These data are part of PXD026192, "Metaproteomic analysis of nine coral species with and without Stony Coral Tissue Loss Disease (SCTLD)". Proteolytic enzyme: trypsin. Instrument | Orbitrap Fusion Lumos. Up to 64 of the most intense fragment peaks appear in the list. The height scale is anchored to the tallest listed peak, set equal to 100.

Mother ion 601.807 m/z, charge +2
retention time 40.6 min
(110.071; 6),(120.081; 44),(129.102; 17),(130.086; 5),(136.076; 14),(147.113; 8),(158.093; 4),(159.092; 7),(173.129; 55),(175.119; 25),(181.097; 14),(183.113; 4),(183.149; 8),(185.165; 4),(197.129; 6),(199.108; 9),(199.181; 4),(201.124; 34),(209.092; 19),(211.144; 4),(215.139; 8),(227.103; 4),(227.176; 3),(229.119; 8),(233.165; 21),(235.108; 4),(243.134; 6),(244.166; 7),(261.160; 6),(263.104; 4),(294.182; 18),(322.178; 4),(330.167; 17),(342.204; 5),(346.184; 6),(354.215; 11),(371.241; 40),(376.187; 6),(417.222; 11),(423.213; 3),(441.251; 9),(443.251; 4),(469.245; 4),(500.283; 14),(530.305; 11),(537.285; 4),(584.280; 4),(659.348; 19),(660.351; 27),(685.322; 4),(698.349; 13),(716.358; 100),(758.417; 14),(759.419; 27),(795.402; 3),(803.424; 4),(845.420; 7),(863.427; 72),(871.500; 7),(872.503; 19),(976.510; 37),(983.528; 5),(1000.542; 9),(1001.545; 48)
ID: EPLFDTEPVR
Reliability: 99%
Formula: C54H83N13O18
Calculated mass: 1201.5979 Da
Intensity explained: 50%
Bonds covered: 7 of 9
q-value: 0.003
Observed mass: 1201.599 Da
Explained peaks: 120.081 is F immonium, 158.093 is y1-NH3, 175.119 is y1, 183.149 is PL-CO internal, 197.129 is PV internal, 199.108 is a2, 209.092 is b2-H2O, 211.144 is PL internal, 227.103 is b2, 233.165 is LF-CO internal, 235.108 is FD-CO internal, 261.160 is LF internal, 263.104 is FD internal, 322.178 is b3-H2O, 354.215 is y3-NH3, 371.241 is y3, 376.187 is LFD internal, 423.213 is y7-H2O 2+, 469.245 is b4-H2O, 500.283 is y4, 537.285 is y9 2+, 685.322 is b6-H2O, 698.349 is y6-H2O, 716.358 is y6, 845.420 is y7-H2O, 863.427 is y7, 976.510 is y8